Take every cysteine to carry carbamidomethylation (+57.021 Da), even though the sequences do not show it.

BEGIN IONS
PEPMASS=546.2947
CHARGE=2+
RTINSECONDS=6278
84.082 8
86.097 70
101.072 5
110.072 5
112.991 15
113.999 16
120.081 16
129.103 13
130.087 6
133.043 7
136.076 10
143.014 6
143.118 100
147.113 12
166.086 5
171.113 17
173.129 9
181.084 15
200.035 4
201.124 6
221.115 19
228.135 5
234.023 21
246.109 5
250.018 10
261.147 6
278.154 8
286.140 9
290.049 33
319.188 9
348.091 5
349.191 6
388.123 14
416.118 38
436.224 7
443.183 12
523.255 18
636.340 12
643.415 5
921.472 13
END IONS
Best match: GIGDLISSAMK
Certainty: 99%
Other candidates: none in contention
Mods: none
Molecular formula: C46H82N12O16S
Theoretical neutral mass: 1090.5692 Da
Backbone bonds with an ion: 8 of 10
Observed mass: 1090.575 Da
Labelled peaks:
K-NH3 immonium 84.082
L/I immonium 86.097
y1-H2O 129.103
y1-NH3 130.087
a2 143.118
y1 147.113
b2 171.113
internal-IS-CO 173.129
internal-IS 201.124
b3 228.135
internal-SSA 246.109
y2 278.154
internal-IGD 286.140
y3 349.191
y4 436.224
y5 523.255
y6 636.340
y9 921.472

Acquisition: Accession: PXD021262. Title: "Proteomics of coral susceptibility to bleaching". Sample details: organism: Montipora capitata; material: coral tissue and skeletal matrix. Proteins were cut into peptides with trypsin. Recorded with HCD fragmentation (instrument: Q Exactive).